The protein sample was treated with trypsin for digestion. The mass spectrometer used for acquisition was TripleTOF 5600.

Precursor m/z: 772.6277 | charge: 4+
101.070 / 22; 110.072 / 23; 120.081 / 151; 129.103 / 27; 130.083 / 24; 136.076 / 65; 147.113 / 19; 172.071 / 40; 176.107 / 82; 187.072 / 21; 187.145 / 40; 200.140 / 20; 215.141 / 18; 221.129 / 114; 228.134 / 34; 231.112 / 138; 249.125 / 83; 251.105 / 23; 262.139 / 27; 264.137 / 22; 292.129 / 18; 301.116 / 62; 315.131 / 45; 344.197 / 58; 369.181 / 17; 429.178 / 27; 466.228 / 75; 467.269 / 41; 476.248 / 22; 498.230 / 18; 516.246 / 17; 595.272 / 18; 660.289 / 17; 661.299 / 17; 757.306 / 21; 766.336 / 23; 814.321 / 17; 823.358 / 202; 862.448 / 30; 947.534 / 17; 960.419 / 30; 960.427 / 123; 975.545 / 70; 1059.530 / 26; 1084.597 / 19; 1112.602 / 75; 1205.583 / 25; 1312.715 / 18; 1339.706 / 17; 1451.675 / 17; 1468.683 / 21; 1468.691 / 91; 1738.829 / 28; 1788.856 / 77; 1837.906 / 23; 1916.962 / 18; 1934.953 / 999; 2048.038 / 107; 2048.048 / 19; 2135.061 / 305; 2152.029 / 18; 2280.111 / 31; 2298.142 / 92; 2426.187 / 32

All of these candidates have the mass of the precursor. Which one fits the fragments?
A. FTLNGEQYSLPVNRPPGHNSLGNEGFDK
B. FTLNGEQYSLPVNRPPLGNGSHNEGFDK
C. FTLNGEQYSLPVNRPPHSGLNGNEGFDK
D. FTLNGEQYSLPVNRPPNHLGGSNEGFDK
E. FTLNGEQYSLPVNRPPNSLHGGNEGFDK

E: FTLNGEQYSLPVNRPPNSLHGGNEGFDK.

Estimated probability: 99%
Marked peaks: 1934.95 -> y18, 2135.06 -> y20, 823.36 -> y8, 120.08 -> imm. F, 231.11 -> b2-H2O, 221.13 -> a2, 2048.04 -> y19, 2298.14 -> y21, 249.13 -> b2, 466.23 -> y4, 136.08 -> imm. Y, 301.12 -> internal NGE, 344.20 -> b3-H2O, 315.13 -> internal GEQ, 172.07 -> internal NG, 187.15 -> internal TL-CO, 228.13 -> internal LN, 2426.19 -> y22, 2280.11 -> y21-H2O, 960.42 -> y9, 1738.83 -> y16, 262.14 -> y2, 129.10 -> y1-H2O, 1059.53 -> y20-NH3++, 110.07 -> imm. H, 251.11 -> internal YS, 1837.91 -> y17, 766.34 -> y7, 264.14 -> internal QY-CO, 476.25 -> b4, 101.07 -> imm. Q, 1468.68 -> y14, 187.07 -> internal GE, 200.14 -> internal LN-CO, 147.11 -> y1, 292.13 -> internal QY, 215.14 -> internal TL, 595.27 -> y5, 1916.96 -> y18-H2O, 1451.68 -> y14-NH3, 516.25 -> b5-NH3